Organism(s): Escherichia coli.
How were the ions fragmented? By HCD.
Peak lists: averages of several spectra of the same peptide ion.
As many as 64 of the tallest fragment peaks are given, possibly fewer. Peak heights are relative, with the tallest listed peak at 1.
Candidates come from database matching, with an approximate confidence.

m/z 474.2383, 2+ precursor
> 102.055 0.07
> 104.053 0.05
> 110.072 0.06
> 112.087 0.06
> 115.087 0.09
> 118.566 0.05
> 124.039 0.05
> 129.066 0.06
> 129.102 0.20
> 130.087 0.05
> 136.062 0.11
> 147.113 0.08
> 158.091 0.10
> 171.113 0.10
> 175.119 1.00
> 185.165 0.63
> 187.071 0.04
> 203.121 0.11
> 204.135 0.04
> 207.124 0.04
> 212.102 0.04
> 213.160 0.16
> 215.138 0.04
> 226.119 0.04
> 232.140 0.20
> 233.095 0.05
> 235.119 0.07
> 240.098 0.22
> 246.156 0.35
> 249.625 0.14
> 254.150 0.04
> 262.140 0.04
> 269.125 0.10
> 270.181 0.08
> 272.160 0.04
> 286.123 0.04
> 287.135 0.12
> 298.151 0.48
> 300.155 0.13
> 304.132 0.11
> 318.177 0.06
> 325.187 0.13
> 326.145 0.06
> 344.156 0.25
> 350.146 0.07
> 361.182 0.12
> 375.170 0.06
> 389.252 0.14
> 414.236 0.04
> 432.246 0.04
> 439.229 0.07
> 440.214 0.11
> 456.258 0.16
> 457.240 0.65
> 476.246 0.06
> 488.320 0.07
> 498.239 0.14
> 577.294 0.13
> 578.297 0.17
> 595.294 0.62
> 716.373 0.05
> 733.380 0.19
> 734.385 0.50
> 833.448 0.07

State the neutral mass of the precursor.
It is 946.462 Da, since (m/z − 1.00728) × 2 gives that value.

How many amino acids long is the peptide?
8 amino acid residues.

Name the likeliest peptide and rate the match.
E(pyro)QIPHDAR (very strong, 99%)

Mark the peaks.
110.072 imm H, 112.087 imm R-NH3, 158.091 y1-NH3, 175.119 y1, 187.071 internal DA, 207.124 internal PH-CO, 212.102 a2, 235.119 internal PH, 240.098 b2, 246.156 y2, 249.625 y4²⁺, 298.151 y5²⁺, 325.187 a3, 344.156 y3-NH3, 350.146 internal PHD, 361.182 y3, 498.239 y4, 595.294 y5

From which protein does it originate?
NADPH-dependent aldehyde reductase YqhD (yqhD, Q46856), residues 24 to 31.

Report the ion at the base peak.
At m/z 175.119: y1, corresponding to the last residue (R), charge 1+.

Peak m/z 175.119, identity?
The annotation at m/z 175.119 is y1, which stands for the last residue (R), charge 1+.